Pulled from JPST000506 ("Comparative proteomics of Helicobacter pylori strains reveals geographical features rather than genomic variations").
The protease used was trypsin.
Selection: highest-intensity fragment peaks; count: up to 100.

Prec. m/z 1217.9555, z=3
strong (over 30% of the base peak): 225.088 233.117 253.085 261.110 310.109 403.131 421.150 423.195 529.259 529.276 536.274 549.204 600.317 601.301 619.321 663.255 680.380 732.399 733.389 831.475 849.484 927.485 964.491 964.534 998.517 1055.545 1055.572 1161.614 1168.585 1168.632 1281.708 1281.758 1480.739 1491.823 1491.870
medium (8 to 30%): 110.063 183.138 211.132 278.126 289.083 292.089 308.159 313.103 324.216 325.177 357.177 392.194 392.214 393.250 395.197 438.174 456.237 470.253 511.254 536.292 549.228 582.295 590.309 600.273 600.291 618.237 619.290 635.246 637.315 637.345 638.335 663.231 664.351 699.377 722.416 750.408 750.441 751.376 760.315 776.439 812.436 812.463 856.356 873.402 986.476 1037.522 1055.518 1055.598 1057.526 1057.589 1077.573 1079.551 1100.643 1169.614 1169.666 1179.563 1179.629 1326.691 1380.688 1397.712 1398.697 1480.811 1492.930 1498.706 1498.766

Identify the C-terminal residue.
The residue is lysine (K).

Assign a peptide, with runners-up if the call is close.
DHGLLTIVDNTFATPYC(+57.02)QNPLLLGADIVAHSGTK [0.99]

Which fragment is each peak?
m/z 392.214: y4
m/z 529.276: y5 +H
m/z 600.317: y6 +A
m/z 699.377: y7 +V
m/z 812.463: y8 +I
m/z 927.485: y9 +D
m/z 998.517: y10 +A
m/z 1055.545: y11 +G
m/z 1168.632: y12 +L
m/z 1281.708: y13 +L
m/z 1491.870: y15 +PL
m/z 1077.573: y20++
m/z 310.109: b3 +DHG
m/z 423.195: b4 +L
m/z 536.274: b5 +L
m/z 750.408: b7 +TI
m/z 849.484: b8 +V
m/z 964.491: b9 +D
m/z 590.309: b11++ +NT
m/z 1326.691: b12 +F
m/z 1397.712: b13 +A
m/z 1498.766: b14 +T
m/z 511.254: y5-H2O
m/z 582.295: y6-H2O
m/z 1037.522: y11-H2O
m/z 619.321: b6-H2O
m/z 732.399: b7-H2O
m/z 831.475: b8-H2O
m/z 1380.688: b13-NH3
m/z 1480.739: b14-H2O
m/z 722.416: a7
m/z 357.177: internal LGAD
m/z 663.255: internal PYC(+57.02)QN

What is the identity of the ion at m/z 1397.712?
What appears at m/z 1397.712 is b13, namely the first 13 residues (DHGLLTIVDNTFA), charge 1+.

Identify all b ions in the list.
b3, b4, b5, b7, b8, b9, b11, b12, b13 and b14.

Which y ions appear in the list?
y4, y5, y6, y7, y8, y9, y10, y11, y12, y13, y15 and y20.